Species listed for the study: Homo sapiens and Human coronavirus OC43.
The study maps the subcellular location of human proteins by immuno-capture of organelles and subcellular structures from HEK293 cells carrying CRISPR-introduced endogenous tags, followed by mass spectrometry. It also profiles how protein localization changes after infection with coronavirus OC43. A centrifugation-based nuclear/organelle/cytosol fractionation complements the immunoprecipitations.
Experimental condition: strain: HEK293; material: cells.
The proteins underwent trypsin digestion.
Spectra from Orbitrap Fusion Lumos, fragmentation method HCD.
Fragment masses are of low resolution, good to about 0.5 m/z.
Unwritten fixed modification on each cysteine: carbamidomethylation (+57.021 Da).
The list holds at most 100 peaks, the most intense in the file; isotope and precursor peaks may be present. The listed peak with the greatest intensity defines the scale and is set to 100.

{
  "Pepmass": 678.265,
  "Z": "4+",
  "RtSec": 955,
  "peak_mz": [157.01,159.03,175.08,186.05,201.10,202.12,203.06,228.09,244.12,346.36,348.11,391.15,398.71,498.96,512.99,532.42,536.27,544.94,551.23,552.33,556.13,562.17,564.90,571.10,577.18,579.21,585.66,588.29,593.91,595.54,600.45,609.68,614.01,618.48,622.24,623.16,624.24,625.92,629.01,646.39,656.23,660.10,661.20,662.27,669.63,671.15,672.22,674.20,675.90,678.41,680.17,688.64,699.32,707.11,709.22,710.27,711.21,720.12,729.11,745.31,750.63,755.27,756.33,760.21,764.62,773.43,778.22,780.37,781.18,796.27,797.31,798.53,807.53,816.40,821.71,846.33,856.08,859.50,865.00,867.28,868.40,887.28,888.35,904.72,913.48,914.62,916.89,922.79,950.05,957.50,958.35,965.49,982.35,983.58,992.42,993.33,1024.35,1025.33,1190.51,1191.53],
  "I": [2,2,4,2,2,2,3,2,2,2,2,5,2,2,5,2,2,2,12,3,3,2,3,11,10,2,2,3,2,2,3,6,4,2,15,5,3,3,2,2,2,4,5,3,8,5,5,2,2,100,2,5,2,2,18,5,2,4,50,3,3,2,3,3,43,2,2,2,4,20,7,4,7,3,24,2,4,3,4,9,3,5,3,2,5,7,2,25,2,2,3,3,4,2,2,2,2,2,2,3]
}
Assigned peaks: 157.01 is y1-H2O, 175.08 is y1, 391.15 is y3, 512.99 is b8(2+), 536.27 is b4, 551.23 is y4, 552.33 is y4 M+1, 577.18 is b15(3+), 622.24 is y5, 623.16 is y5 M+1, 699.32 is b5, 709.22 is y6, 710.27 is y6 M+1, 729.11 is b12(2+), 756.33 is b6, 764.62 is b13(2+), 778.22 is y7-H2O, 796.27 is y7, 797.31 is y7 M+1, 821.71 is b14(2+), 865.00 is b15(2+), 867.28 is y8, 868.40 is y8 M+1, 887.28 is b7, 888.35 is b7 M+1, 913.48 is b16-H2O(2+), 922.79 is b16(2+), 982.35 is y9, 1024.35 is b8
Suggested sequence: RYESYGMHSDDDANSDASSACSER - 99%
PTMs: only the fixed ones
Formula: C105H156N34O47S2
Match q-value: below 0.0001
From protein: CLIP-associating protein 2 (CLASP2, O75122)
Location: 613-636
Measured neutral mass: 2709.031 Da
Stretches of unproven order: R1-S4, S9-D12, S22-E23